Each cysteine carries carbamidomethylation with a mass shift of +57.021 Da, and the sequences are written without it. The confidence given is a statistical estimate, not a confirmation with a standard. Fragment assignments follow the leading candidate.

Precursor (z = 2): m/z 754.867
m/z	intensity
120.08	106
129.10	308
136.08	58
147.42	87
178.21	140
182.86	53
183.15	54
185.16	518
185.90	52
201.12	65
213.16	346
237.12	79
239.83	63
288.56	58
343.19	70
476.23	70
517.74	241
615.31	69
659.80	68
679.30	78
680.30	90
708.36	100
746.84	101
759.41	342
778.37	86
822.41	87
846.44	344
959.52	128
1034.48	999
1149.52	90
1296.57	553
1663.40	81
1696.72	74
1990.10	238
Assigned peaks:
  708.36 y6+
  822.41 y7+ +N
  1034.48 y9+ +PD
  517.74 y9++
  1149.52 y10+ +D
  1296.57 y11+ +F
  213.16 b2+ +VI
  129.10 y1-H2O+
  185.16 a2+
  120.08 immonium F
Best hit: VIFDPDNPDTFTK
Match confidence: probable, 90%
Competing matches: n/a
PTMs: none | Elemental formula: C69H101N15O23 | Monoisotopic mass: 1507.7195 Da | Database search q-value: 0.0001 | Observed mass: 1507.719 Da | Order taken from the database: V1-I2, P5-D6, P8-K13

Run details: Species in the dataset: Spodoptera frugiperda and Trichoplusia ni. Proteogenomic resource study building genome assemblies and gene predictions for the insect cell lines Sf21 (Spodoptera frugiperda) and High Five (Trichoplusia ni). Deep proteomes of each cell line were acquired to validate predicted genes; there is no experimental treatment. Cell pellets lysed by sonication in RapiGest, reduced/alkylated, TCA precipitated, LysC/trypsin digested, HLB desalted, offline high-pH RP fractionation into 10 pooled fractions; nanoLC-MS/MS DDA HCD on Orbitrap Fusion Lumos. Experimental condition: strain: High Five; material: cells; extract: tryptic peptides, high pH reversed-phase prefractionated; method: MaxQuant Andromeda peak list, HCD FTMS. The protein sample was treated with trypsin for digestion. Charge deconvolution was applied to those fragments whose charge was readable.